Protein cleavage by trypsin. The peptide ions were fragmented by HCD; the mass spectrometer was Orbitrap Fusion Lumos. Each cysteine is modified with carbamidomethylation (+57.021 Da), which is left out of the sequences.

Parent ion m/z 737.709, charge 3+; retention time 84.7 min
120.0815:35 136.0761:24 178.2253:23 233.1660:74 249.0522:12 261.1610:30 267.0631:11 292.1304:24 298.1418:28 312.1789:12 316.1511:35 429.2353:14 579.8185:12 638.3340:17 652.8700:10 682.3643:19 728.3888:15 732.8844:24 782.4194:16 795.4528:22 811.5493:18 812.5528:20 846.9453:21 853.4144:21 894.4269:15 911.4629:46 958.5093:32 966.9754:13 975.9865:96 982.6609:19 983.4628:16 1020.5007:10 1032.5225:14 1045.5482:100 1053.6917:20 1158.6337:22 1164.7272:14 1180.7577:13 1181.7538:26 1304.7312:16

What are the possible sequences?
FLEEEVCPLLKPYESVMK
Estimated confidence: 99%
Not ruled out: none found

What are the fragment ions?
975.9865  y16^2
233.1660  a2
911.4629  y15^2
120.0815  immonium F
316.1511  int ESV
261.1610  b2
298.1418  int ESV-18
732.8844  y12^2
136.0761  immonium Y
853.4144  y7
846.9453  y14^2
1304.7312  y11
782.4194  y13^2
728.3888  b12^2
1032.5225  y17^2
966.9754  y16-18^2
652.8700  y11^2

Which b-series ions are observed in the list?
b2 and b12.

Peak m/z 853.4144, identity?
It is y7 at m/z 853.4144: the last 7 residues (PYESVMK), charge 1+.

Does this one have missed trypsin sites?
Missed sites: 0.